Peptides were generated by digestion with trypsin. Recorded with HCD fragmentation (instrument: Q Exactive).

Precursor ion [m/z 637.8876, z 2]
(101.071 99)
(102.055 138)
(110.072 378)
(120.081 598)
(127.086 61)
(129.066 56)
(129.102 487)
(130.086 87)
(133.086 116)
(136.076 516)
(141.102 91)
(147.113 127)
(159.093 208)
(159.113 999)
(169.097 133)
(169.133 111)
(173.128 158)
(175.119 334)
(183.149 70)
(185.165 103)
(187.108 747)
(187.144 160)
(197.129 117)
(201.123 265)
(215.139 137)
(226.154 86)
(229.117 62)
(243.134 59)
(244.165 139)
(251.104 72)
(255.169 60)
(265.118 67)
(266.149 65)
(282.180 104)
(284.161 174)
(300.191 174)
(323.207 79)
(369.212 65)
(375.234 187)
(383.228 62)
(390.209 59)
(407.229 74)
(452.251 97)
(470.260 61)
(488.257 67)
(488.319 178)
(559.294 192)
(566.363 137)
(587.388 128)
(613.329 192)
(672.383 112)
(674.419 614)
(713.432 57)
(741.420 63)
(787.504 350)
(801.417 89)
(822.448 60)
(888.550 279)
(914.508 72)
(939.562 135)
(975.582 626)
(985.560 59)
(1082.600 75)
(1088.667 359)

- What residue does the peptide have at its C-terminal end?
  R (arginine).

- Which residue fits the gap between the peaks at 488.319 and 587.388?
  The match is valine (V): gap 99.069, residue mass 99.068.

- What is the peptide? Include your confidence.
  SVLSTLSVLSIR [99%]

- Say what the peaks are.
  a_2 = 159.11, b_2-18 = 169.10, int LS-28 = 173.13, y_1 = 175.12, b_2 = 187.11, int TL-28 = 187.14, int TL-18 = 197.13, int LS = 201.12, int TL = 215.14, b_3-18 = 282.18, b_3 = 300.19, b_4-18 = 369.21, y_3 = 375.23, b_5-18 = 470.26, y_4 = 488.32, y_5 = 587.39, y_6 = 674.42, y_7 = 787.50, y_8 = 888.55, y_9 = 975.58, y_10 = 1088.67

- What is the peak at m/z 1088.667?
  It is y_10 at m/z 1088.667: the last 10 residues (LSTLSVLSIR), charge 1+.

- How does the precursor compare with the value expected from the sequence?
  The m/z should be 637.8876 in theory, so the error is +0.1 ppm.

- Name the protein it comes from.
  Protein LTV1 homolog (LTV1, Q7KN79), residues 424 to 435.

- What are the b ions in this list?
  b2 and b3.